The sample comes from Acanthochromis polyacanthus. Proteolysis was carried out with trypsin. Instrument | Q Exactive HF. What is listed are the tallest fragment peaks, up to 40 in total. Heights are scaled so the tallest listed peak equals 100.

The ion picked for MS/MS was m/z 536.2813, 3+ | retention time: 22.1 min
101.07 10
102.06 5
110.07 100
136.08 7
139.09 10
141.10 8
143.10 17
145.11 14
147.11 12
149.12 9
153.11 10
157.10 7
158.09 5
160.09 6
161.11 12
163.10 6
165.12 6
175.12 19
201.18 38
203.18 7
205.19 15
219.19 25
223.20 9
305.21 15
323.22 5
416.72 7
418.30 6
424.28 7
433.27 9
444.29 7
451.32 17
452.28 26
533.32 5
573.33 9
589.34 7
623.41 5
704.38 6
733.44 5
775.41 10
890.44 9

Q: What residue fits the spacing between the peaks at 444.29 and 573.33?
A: A residue mass of 129.04, that of glutamate (E), matches the observed gap of 129.04.

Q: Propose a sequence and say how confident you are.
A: {"(+304.21)-FHQDAMEVLGR": "confident, 99%"}

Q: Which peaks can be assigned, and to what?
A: 101.07 immonium Q; 102.06 immonium E; 110.07 immonium H; 158.09 y1-NH3; 175.12 y1; 305.21 intact tag; 416.72 b4^2; 424.28 a1; 444.29 y4; 452.28 b1; 573.33 y5; 589.34 b2; 704.38 y6; 775.41 y7; 890.44 y8

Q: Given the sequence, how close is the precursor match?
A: Theoretical m/z 536.2819; mass error -1.2 ppm.

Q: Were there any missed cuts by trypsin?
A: None present.

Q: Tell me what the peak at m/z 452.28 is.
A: m/z 452.28 is due to b1, that is, the first residue (F), charge 1+.